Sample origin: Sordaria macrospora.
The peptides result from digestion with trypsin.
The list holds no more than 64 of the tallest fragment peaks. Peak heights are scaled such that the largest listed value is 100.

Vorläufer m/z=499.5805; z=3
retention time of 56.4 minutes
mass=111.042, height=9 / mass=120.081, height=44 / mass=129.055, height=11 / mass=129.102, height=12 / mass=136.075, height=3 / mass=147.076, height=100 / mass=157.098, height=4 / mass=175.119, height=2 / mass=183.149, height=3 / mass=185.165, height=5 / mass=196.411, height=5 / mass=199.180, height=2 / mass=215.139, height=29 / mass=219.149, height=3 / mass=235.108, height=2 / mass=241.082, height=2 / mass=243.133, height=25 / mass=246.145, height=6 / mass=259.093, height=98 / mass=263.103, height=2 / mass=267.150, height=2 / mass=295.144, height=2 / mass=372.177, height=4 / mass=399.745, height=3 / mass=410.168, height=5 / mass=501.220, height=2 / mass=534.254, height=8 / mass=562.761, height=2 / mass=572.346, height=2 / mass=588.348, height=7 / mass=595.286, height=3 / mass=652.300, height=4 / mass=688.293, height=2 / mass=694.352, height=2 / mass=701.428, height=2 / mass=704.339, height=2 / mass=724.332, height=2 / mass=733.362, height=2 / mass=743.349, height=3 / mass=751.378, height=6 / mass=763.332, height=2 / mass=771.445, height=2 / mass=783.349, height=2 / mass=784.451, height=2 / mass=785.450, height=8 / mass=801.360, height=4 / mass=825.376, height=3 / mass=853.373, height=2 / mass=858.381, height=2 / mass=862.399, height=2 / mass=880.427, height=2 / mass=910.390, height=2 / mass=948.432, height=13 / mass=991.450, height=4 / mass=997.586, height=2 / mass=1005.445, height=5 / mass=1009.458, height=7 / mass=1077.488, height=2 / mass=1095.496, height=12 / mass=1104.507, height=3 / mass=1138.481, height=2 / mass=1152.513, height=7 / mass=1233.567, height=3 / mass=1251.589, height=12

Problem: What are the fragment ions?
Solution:
| m/z | ion |
|---|---|
| 147.076 | y1 |
| 246.145 | y2 |
| 243.133 | b2 |
| 372.177 | b3 |
| 501.220 | b4 |
| 801.360 | b7 |
| 948.432 | b8 |
| 1095.496 | b9 |
| 1251.589 | b11 |
| 783.349 | b7-H2O |
| 1077.488 | b9-H2O |
| 215.139 | a2 |
| 129.102 | internal VG-CO |
| 157.098 | internal VG |
| 235.108 | internal DF-CO |
| 241.082 | internal EE-H2O |
| 259.093 | internal EE |
| 263.103 | internal DF |
| 267.150 | internal FF-CO |
| 295.144 | internal FF |
| 410.168 | internal DFF |
| 120.081 | imm(F) |

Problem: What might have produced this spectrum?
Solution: LEEEGKDFFVGVQ (confidence 99%)